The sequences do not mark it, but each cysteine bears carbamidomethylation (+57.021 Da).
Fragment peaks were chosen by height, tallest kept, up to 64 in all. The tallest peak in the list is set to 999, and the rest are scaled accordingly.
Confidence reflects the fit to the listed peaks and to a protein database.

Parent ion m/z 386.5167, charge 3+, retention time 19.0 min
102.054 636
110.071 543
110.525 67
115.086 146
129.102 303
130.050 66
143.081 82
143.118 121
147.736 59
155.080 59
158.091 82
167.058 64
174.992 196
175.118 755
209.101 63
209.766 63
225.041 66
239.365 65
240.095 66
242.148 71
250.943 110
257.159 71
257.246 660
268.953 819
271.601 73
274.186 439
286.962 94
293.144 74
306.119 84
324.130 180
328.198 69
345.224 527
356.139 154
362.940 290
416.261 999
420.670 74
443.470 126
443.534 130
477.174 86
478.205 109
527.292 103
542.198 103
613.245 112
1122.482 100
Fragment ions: 175.12 y1 +R | 274.19 y2 +V | 345.22 y3 +A | 416.26 y4 +A | 356.14 b3 +AM[Oxidation]H | 542.20 b5 +AD | 271.60 b5 2+ | 613.25 b6 +A | 158.09 y1-NH3 | 257.16 y2-NH3 | 328.20 y3-NH3 | 527.29 y5-H2O | 155.08 b2-CH4SO | 478.21 b5-CH4SO | 115.09 int(AA-CO) | 143.08 int(AA) | 209.10 int(HA) | 242.15 int(AAV) | 324.13 int(HAD) | 102.05 imm(E) | 110.07 imm(H)
Candidates, best first: {"AM[Oxidation]HADAEAAVR": "99%"}
PTMs: oxidation on M2; Chemical formula: C46H76N16O17S; Precursor error: -1.1 ppm; Protein: Serine--tRNA ligase (serS, A0AA87TG11); Protein positions: 22-32

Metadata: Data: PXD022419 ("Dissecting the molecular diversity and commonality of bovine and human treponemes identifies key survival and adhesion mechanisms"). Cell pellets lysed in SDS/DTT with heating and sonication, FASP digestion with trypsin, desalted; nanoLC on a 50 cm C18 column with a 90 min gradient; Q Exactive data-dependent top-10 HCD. Conditions of this sample: material: cell pellet. Peptides were generated by digestion with trypsin. The instrument in this experiment was Q Exactive.